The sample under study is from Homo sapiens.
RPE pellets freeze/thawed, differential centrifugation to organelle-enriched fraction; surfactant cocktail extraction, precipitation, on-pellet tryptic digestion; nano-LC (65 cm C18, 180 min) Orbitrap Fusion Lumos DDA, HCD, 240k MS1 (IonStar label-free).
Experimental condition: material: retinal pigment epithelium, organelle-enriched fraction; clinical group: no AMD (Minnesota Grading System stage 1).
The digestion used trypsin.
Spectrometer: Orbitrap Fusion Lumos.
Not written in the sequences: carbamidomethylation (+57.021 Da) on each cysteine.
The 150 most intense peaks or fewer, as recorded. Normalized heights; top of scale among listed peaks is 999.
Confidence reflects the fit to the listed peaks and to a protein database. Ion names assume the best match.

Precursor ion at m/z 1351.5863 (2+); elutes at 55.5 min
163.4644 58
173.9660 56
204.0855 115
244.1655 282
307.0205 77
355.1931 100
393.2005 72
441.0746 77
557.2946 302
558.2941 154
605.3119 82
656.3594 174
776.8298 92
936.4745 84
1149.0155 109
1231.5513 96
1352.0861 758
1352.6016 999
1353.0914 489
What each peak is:
  244.1655 y(2)
  355.1931 y(3)-H2O
  557.2946 y(5)
  558.2941 y(5) isotope
  656.3594 y(6)
Candidate: YKDSAQRDDMIFEDCGDVPSEPK (confidence 0.60); else something unlisted (confidence 0.40)
Observed mass: 2701.158 Da